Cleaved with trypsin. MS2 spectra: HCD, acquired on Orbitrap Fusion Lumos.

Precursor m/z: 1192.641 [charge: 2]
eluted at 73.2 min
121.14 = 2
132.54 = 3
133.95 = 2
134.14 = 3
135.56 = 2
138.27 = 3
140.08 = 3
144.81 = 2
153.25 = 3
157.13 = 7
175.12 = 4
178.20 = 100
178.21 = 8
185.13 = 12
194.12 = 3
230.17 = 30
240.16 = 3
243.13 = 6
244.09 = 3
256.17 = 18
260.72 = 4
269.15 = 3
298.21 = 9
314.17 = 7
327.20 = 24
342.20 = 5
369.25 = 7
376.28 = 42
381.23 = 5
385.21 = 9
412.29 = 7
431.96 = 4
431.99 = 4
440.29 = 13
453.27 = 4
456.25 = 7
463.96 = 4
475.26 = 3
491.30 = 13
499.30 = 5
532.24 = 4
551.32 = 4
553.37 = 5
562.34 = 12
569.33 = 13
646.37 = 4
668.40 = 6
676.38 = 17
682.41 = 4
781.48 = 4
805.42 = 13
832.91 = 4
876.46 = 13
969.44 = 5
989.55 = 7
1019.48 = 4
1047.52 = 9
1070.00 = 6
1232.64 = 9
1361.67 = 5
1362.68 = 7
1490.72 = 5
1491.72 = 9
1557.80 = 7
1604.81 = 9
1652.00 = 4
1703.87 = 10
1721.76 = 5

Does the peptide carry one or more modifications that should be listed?
Yes. Reportable: a TMT 6/10/11-plex tag on K20.

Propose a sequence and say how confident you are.
IAIAALEVLEEENLAENADK[+229.1629] - very strong

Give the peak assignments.
157.13 is a2, 185.13 is b2, 230.17 is intact tag, 256.17 is internal AIA, 298.21 is b3, 314.17 is internal ALE, 327.20 is internal AIAA, 342.20 is internal LEV, 369.25 is b4, 376.28 is y1, 385.21 is internal AALE, 412.29 is a5, 440.29 is b5, 491.30 is y2, 553.37 is b6, 562.34 is y3, 676.38 is y4, 682.41 is b7, 781.48 is b8, 805.42 is y5, 876.46 is y6, 989.55 is y7, 1232.64 is y9, 1361.67 is y10, 1362.68 is y10 iso1, 1490.72 is y11